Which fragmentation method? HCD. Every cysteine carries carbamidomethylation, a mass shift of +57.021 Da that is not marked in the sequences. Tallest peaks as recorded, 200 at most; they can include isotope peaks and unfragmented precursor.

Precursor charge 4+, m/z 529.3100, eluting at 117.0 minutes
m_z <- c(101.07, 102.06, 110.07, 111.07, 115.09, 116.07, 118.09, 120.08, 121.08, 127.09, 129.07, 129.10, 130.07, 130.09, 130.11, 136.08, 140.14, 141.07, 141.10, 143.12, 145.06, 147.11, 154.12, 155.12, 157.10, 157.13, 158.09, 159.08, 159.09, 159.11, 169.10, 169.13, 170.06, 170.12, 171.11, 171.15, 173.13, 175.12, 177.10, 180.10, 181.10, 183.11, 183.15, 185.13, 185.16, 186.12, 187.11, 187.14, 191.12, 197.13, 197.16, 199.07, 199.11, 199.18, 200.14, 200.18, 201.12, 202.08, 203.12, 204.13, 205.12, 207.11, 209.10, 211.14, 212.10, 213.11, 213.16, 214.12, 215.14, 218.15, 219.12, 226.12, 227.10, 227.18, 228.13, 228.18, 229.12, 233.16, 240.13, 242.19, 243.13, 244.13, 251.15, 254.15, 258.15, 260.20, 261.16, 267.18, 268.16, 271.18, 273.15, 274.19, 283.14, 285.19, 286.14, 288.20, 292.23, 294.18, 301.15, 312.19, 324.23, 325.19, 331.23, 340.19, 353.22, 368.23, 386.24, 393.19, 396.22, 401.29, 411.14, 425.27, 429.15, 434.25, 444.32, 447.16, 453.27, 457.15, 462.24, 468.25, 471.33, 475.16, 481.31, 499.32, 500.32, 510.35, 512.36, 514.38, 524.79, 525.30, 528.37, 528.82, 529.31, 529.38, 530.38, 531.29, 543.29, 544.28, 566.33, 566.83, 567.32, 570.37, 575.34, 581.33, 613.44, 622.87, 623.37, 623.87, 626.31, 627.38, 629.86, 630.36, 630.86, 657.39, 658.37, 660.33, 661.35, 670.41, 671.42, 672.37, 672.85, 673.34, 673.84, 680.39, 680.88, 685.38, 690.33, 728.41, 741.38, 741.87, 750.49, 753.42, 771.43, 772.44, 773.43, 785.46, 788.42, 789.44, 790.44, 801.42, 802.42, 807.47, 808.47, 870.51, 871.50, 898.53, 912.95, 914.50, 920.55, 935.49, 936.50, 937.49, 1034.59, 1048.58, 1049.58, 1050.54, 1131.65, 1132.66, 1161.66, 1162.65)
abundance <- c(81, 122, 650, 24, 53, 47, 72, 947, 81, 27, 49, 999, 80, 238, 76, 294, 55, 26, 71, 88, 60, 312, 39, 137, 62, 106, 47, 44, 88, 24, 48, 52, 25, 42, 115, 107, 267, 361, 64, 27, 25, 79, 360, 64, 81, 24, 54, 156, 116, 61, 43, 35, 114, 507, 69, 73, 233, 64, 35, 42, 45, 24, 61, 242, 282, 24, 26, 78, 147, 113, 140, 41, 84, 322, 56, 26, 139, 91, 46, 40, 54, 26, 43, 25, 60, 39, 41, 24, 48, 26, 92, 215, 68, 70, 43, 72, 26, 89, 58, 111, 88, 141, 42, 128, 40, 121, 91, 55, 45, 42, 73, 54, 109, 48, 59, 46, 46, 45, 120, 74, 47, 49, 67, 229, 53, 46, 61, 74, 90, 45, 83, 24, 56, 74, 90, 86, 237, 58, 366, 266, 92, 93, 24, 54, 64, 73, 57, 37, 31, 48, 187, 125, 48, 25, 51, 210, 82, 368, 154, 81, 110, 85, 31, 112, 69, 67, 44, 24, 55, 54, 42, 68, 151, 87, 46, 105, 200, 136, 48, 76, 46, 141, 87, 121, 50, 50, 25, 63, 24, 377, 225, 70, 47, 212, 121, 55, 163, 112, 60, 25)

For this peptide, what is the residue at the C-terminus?
K = lysine.

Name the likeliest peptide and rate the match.
KGVTIASGGVLPNIHPELLAK
ID confidence: 0.90

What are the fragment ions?
102.06: imm E, 110.07: imm H, 111.07: imm H 13C, 129.10: y1-H2O, 130.09: y1-NH3, 130.11: y1-H2O 13C, 147.11: y1, 169.10: b2-NH3, 186.12: b2, 200.14: y2-H2O, 201.12: y2-NH3, 202.08: int. SGG, 214.12: int. GGV, 218.15: y2, 240.13: int. GVT-H2O, 258.15: int. GVT, 267.18: b3-H2O, 268.16: b3-NH3, 285.19: b3, 301.15: int. SGGV, 325.19: int. LPN, 331.23: y3, 340.19: int. PEL, 368.23: b4-H2O, 386.24: b4, 444.32: y4, 453.27: int. PELL, 462.24: int. PNIH, 471.33: a5, 481.31: b5-H2O, 499.32: b5, 500.32: b5 13C, 566.33: y10(2+), 566.83: y10(2+) 13C, 570.37: b6, 622.87: y11(2+), 623.37: y11(2+) 13C, 623.87: y11(2+) 13C2, 657.39: b7, 670.41: y6, 671.42: y6 13C, 753.42: b9-H2O, 771.43: b9, 772.44: b9 13C, 807.47: y7, 808.47: y7 13C, 870.51: b10, 920.55: y8, 1034.59: y9, 1131.65: y10, 1132.66: y10 13C

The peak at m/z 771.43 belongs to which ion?
m/z 771.43 represents b9, namely the first 9 residues (KGVTIASGG), charge 1+.